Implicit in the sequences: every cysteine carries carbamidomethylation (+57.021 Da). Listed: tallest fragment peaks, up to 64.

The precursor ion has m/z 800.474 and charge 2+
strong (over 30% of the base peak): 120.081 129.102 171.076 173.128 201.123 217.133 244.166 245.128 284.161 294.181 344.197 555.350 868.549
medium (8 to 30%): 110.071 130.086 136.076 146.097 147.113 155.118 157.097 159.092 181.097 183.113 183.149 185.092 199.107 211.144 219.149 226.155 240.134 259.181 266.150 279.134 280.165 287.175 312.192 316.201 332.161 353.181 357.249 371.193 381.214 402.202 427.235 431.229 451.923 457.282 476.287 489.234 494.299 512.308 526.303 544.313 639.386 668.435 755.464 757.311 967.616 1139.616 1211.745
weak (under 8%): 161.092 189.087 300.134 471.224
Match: LSTSPFVLSIPTLPK, 99%
Cleavages seen: 10 of 14
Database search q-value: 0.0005
Protein: Apolipoprotein B (APOB, A0A3Q2HRX3)
Protein positions: 3766-3780
Protein's organism: Equus caballus
Stretches of unproven order: L1-S2, T3-S4, P5-F6, P11-T12
Fragment assignments: 244.166 y2, 555.350 y5, 344.197 PFV internal, 201.123 b2, 120.081 Imm-F, 284.161 b3-H2O, 129.102 y1-H2O, 173.128 a2, 868.549 y8, 294.181 IPT-H2O internal, 755.464 y7, 967.616 y9, 312.192 IPT internal, 147.113 y1, 1211.745 y11, 457.282 PFVL internal, 544.313 PFVLS internal, 371.193 b4-H2O, 357.249 y3, 332.161 SPF internal, 226.155 y2-H2O, 431.229 SPFV internal, 130.086 y1-NH3, 183.113 b2-H2O, 668.435 y6

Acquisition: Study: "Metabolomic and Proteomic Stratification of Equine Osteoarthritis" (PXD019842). The sample was obtained from Equus caballus. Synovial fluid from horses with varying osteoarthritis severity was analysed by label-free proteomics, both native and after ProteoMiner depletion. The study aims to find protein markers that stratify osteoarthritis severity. Experimental condition: material: synovial fluid; extract: ProteoMiner depleted. Peptides were produced with trypsin as the protease. Which instrument? Q Exactive.